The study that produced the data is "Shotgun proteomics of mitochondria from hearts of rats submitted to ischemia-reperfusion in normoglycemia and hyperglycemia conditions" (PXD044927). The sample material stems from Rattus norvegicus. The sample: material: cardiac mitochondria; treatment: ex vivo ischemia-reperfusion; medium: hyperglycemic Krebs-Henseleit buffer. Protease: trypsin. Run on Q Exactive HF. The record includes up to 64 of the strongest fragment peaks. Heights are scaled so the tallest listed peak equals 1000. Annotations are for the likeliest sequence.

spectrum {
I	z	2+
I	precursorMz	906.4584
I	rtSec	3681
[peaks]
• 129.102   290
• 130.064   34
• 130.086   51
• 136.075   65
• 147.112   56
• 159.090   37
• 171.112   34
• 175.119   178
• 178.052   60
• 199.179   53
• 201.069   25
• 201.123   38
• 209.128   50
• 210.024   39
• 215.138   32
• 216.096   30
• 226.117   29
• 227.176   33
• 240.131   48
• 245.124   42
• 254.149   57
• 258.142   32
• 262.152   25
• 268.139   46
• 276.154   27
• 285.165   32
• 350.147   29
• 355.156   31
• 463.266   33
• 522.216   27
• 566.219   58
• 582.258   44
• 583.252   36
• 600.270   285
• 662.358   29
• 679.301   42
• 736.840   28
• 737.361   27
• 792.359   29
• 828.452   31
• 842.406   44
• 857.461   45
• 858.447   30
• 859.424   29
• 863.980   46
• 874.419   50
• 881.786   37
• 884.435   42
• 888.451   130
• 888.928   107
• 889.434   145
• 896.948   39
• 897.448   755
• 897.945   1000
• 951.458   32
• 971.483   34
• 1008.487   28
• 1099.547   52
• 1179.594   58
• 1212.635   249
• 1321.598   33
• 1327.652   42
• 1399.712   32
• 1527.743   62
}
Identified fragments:
175.12: y1
201.12: int IS
245.12: y2-NH3
262.15: y2
268.14: b2-NH3
285.17: b2
582.26: b5-H2O
583.25: b5-NH3
600.27: b5
857.46: y7
897.45: prec-H2O^2
897.95: prec-NH3^2
971.48: y8
1099.55: y9
1212.64: y10
1327.65: y11
1527.74: y13
Assignment: QREADIQNFTSFISR
ID confidence: secure, 99%
Other possibilities: n/a
Mods: none
Monoisotopic mass: 1810.8962 Da
Error: +3.3 ppm
Share of listed intensity explained: 56%
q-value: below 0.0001
Source protein: Enoyl-CoA delta isomerase 1, mitochondrial (Eci1, P23965)
Location: 256-270
Protein's organism: Rattus norvegicus
Precursor neutral mass: 1810.902 Da
Order not shown by the fragments: Q1-R2, E3-A4, F9-I13